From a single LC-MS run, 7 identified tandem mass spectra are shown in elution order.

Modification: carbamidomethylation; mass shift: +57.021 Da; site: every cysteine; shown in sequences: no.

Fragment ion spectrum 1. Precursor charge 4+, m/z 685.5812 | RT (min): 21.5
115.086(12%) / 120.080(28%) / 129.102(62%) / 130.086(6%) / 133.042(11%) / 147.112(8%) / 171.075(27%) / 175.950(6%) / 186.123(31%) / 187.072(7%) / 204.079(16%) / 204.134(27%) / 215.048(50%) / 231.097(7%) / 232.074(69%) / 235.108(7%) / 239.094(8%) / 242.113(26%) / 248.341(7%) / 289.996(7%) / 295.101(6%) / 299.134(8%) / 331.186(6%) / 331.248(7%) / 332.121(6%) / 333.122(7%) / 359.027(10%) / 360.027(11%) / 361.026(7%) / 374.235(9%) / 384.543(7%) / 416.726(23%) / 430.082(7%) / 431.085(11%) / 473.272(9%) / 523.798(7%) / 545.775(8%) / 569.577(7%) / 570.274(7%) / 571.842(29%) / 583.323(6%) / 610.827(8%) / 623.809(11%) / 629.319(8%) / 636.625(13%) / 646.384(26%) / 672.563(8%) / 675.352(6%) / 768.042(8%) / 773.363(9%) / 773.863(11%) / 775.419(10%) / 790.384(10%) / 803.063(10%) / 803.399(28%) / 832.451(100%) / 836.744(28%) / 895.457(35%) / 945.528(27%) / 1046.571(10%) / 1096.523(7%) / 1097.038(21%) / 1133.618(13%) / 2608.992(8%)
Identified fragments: 129.102 = y1-18, 130.086 = y1-17, 133.042 = C(cam) immonium, 147.112 = y1, 186.123 = y2-18, 187.072 = int GE, 204.079 = a2, 204.134 = y2, 231.097 = int TE, 232.074 = b2, 333.122 = b3, 374.235 = y4, 416.726 = y9(2+), 473.272 = y10(2+), 523.798 = y11(2+), 570.274 = int PITEE, 610.827 = y13(2+), 646.384 = y7, 675.352 = y14(2+), 775.419 = y8, 790.384 = y16(2+), 803.063 = y24(3+), 803.399 = y24(3+) M+1, 832.451 = y9, 836.744 = y25(3+), 895.457 = y18(2+), 945.528 = y10, 1046.571 = y11, 1133.618 = y12
Suggested sequence: ACTSQGCGKPITEESSTLGEGSKGIGK (0.99)
Backbone bonds with an ion: 15 of 26

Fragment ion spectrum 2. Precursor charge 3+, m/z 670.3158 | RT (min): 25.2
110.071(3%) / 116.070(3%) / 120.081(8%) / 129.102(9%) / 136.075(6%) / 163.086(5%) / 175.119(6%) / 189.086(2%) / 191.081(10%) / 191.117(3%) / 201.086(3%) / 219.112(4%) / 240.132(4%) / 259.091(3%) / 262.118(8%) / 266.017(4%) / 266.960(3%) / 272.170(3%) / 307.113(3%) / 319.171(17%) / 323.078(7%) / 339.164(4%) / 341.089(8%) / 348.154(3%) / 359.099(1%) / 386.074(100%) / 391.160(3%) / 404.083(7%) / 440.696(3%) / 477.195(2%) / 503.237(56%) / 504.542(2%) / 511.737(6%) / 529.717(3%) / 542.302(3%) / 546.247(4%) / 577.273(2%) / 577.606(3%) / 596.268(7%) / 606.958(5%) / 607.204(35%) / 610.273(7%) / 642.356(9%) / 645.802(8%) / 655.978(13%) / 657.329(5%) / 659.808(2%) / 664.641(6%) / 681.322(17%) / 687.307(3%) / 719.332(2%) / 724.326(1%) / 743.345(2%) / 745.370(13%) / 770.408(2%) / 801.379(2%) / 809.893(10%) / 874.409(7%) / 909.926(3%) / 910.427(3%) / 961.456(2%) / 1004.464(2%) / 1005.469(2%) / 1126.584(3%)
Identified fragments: 120.081 = F immonium, 163.086 = a1, 175.119 = y1, 191.081 = b1, 262.118 = b2, 319.171 = y3, 391.160 = b3, 503.237 = y9(2+), 596.268 = y11(2+), 606.958 = y17(3+), 645.802 = y12(2+), 664.641 = prec-17(3+), 681.322 = y13(2+), 719.332 = b6, 745.370 = y14(2+), 801.379 = b7-17, 809.893 = y15(2+), 909.926 = y17(2+), 910.427 = y17(2+) M+1, 1004.464 = b9, 1005.469 = y9
Suggested sequence: [Carbamyl]-FAEEKAVADTRDQADGSR (0.99)
Backbone bonds with an ion: 10 of 17

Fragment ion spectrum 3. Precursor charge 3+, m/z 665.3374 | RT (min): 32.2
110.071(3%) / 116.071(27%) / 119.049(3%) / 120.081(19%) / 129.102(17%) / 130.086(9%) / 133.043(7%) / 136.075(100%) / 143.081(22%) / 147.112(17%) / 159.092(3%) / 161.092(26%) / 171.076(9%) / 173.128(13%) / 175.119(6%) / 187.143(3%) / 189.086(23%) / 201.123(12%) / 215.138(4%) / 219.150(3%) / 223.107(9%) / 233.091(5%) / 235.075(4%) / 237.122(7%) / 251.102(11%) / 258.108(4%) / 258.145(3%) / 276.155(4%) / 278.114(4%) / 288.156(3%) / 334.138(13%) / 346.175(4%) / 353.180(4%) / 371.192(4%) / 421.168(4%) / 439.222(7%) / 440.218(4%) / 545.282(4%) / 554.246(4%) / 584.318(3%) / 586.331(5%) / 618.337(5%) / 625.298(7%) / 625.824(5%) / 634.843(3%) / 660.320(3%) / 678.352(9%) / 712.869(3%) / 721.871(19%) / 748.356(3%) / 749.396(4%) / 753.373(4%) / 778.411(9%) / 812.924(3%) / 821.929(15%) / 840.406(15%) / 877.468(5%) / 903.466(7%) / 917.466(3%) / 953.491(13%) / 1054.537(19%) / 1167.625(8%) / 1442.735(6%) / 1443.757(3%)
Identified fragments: 129.102 = y1-18, 130.086 = y1-17, 136.075 = Y immonium, 147.112 = y1, 161.092 = a2, 171.076 = b2-18, 173.128 = int SL-28, 187.143 = int TL-28, 189.086 = b2, 201.123 = int SL, 215.138 = int TL, 223.107 = int YS-28, 233.091 = int YS-18, 251.102 = int YS, 258.145 = y2-18, 276.155 = y2, 288.156 = int SLS, 334.138 = b3-18, 421.168 = b4-18, 439.222 = y3, 554.246 = y4, 584.318 = y10(2+), 634.843 = y11(2+), 678.352 = y12(2+), 712.869 = y13-18(2+), 721.871 = y13(2+), 753.373 = y6, 812.924 = y15-18(2+), 821.929 = y15(2+), 840.406 = y7, 903.466 = y16(2+), 953.491 = y8, 1054.537 = y9, 1167.625 = y10, 1442.735 = y13
Suggested sequence: STYSLSSTLTLSKADYEK (0.99)
Backbone bonds with an ion: 14 of 17

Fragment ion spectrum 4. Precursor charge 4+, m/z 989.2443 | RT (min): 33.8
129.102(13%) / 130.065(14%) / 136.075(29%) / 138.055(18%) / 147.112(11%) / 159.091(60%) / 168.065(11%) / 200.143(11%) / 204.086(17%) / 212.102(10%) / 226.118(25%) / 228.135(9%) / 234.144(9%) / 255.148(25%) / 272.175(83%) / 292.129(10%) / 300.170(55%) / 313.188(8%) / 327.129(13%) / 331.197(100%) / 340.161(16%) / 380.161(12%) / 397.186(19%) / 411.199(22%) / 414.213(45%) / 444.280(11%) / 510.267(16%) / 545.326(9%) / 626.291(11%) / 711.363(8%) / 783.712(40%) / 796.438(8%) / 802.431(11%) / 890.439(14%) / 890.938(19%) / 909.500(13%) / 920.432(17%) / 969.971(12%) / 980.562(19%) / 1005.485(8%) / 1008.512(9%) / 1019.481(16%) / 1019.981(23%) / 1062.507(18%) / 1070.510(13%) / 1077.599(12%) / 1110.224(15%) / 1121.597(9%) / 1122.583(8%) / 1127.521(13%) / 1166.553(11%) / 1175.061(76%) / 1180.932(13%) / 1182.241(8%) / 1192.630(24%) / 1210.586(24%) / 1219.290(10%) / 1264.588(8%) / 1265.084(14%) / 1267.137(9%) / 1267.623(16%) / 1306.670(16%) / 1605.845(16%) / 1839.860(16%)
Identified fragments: 129.102 = y1-18, 147.112 = y1, 159.091 = W immonium, 212.102 = int NP, 226.118 = int PQ, 228.135 = int LN, 234.144 = y2, 272.175 = a2, 300.170 = b2, 313.188 = y3-18, 327.129 = int NPD, 331.197 = y3, 340.161 = int PQN, 397.186 = b3-17, 411.199 = int APQN, 414.213 = b3, 444.280 = y4, 510.267 = int PQNAV, 545.326 = y5, 626.291 = b5, 711.363 = b12(2+), 783.712 = y21(3+), 802.431 = y7, 920.432 = y16(2+), 969.971 = y17(2+), 1005.485 = y18(2+), 1008.512 = b18(2+), 1062.507 = y19(2+), 1077.599 = y9, 1110.224 = y30(3+), 1166.553 = y21-17(2+), 1175.061 = y21(2+), 1180.932 = y32(3+), 1192.630 = y10, 1210.586 = y22(2+), 1267.137 = y23(2+), 1306.670 = y11, 1605.845 = b14, 1839.860 = y16
Suggested sequence: WLNPDPSQKQNLLAPQNAVSSEETNDFKQETLPSK (0.99)
Backbone bonds with an ion: 19 of 34

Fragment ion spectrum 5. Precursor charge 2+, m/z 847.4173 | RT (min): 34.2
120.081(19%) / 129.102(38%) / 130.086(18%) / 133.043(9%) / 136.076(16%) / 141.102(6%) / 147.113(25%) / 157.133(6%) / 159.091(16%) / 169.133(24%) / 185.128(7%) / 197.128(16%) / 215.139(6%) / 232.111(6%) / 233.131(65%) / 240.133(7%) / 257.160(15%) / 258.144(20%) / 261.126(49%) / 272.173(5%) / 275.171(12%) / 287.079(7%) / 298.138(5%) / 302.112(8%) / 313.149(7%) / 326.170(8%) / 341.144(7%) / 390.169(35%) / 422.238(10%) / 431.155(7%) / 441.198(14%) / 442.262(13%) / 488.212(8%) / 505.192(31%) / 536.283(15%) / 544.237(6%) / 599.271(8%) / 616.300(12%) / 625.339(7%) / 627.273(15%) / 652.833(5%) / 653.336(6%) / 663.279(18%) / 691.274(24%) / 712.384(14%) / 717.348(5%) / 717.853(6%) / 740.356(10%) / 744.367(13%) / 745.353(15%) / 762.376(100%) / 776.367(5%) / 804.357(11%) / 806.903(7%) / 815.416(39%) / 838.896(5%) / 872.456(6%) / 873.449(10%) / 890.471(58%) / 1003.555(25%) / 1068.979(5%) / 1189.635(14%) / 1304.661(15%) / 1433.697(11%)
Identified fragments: 120.081 = F immonium, 129.102 = y1-18, 130.086 = y1-17, 147.113 = y1, 159.091 = W immonium, 197.128 = b2-64, 233.131 = a2, 257.160 = y2-18, 258.144 = y2-17, 261.126 = b2, 275.171 = y2, 302.112 = int DW, 326.170 = b3-64, 341.144 = int PEN, 390.169 = b3, 422.238 = y3, 431.155 = int EDW, 441.198 = b4-64, 488.212 = int PENF, 505.192 = b4, 536.283 = y4, 544.237 = int LEDW, 627.273 = b5-64, 652.833 = y10(2+), 653.336 = y10(2+) M+1, 663.279 = a5, 691.274 = b5, 717.348 = y11(2+), 717.853 = y11(2+) M+1, 740.356 = b6-64, 744.367 = y6-18, 745.353 = y6-17, 762.376 = y6, 776.367 = a6, 804.357 = b6, 815.416 = prec-64(2+), 838.896 = prec-17(2+), 872.456 = y7-18, 873.449 = y7-17, 890.471 = y7, 1003.555 = y8, 1189.635 = y9, 1304.661 = y10, 1433.697 = y11
Suggested sequence: M[Oxidation]LEDWIKPENFQK (0.99)
Backbone bonds with an ion: 10 of 12

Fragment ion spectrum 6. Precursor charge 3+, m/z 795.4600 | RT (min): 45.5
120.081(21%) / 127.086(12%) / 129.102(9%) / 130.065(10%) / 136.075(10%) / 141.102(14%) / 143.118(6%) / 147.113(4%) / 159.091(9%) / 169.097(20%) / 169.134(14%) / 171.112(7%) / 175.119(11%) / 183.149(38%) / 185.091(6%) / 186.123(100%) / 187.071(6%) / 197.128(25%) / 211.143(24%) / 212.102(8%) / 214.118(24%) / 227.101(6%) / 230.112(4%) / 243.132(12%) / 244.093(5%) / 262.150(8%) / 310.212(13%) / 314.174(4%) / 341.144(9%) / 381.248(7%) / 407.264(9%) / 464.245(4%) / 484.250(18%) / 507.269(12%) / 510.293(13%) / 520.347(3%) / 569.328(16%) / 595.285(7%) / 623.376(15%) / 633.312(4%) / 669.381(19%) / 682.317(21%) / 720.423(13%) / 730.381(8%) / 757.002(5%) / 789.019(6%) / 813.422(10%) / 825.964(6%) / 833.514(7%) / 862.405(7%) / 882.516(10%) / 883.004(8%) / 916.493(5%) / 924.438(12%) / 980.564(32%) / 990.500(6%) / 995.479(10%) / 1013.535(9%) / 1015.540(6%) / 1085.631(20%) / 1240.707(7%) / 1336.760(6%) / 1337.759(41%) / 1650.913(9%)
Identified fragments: 120.081 = F immonium, 186.123 = a2, 214.118 = b2, 310.212 = int VPL, 381.248 = int PVIA, 407.264 = int VPLP, 484.250 = y4, 510.293 = int PVIAE, 520.347 = int PLPVI, 623.376 = int PVIAEL, 669.381 = y12(2+), 730.381 = y6, 825.964 = y15(2+), 882.516 = y16(2+), 916.493 = y8, 980.564 = y18(2+), 1015.540 = y9, 1085.631 = y20(2+), 1337.759 = y12, 1650.913 = y15
Suggested sequence: NVPLPVIAELPPKVSVFVPPRD selected as M+1 (0.85)
Backbone bonds with an ion: 9 of 21

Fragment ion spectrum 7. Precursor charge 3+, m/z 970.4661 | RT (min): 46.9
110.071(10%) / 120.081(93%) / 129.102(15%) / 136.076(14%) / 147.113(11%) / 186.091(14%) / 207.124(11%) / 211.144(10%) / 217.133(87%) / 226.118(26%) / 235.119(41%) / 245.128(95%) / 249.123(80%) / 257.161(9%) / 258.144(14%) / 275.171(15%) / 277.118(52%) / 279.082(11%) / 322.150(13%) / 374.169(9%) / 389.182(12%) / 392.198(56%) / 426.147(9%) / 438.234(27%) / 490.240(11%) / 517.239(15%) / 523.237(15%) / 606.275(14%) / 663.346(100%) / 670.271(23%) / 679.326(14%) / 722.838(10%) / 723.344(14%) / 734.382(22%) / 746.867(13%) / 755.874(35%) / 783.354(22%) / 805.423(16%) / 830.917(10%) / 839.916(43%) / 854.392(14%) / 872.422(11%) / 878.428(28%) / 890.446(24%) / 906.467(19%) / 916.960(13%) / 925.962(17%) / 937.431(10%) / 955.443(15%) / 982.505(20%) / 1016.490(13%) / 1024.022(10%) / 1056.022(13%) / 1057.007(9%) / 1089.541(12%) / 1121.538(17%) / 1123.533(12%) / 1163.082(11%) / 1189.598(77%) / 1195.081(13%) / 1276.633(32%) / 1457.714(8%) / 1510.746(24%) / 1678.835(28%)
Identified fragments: 110.071 = H immonium, 120.081 = F immonium, 129.102 = y1-18, 136.076 = Y immonium, 147.113 = y1, 207.124 = int PH-28, 217.133 = int PF-28, 226.118 = int PQ, 235.119 = int PH, 245.128 = int PF, 249.123 = a2, 257.161 = y2-18, 258.144 = y2-17, 275.171 = y2, 277.118 = b2, 279.082 = int MM[Oxidation], 322.150 = int PHS, 374.169 = b3, 389.182 = int PQY, 392.198 = int PFF, 438.234 = y3, 490.240 = int PAPHS, 517.239 = int PQYQ, 523.237 = int PFFM, 663.346 = y5, 670.271 = int PFFMM[Oxidation], 734.382 = y6, 746.867 = y13-18(2+), 755.874 = y13(2+), 783.354 = int PFFMM[Oxidation]I, 805.423 = y7, 830.917 = y15-18(2+), 839.916 = y15(2+), 878.428 = y23(3+), 890.446 = y16(2+), 906.467 = y8, 916.960 = y17-18(2+), 925.962 = y17(2+), 982.505 = y18(2+), 1024.022 = y19-64(2+), 1056.022 = y19(2+), 1089.541 = y20-64(2+), 1121.538 = y20(2+), 1163.082 = y21-64(2+), 1189.598 = y10, 1195.081 = y21(2+), 1276.633 = y11, 1510.746 = y13, 1678.835 = y15
Suggested sequence: FEPFFMM[Oxidation]IATPAPHSPWTAAPQYQK (0.95) / FEPFFM[Oxidation]MIATPAPHSPWTAAPQYQK (0.05)
Backbone bonds with an ion: 19 of 24

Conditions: The material is from Homo sapiens. Experimental condition: material: urine; clinical group: healthy; extract: protein fraction (ultrafiltration retentate, digested); fraction: fraction 6; method: LC-MS/MS, Q Exactive. Fragmentation was done with HCD.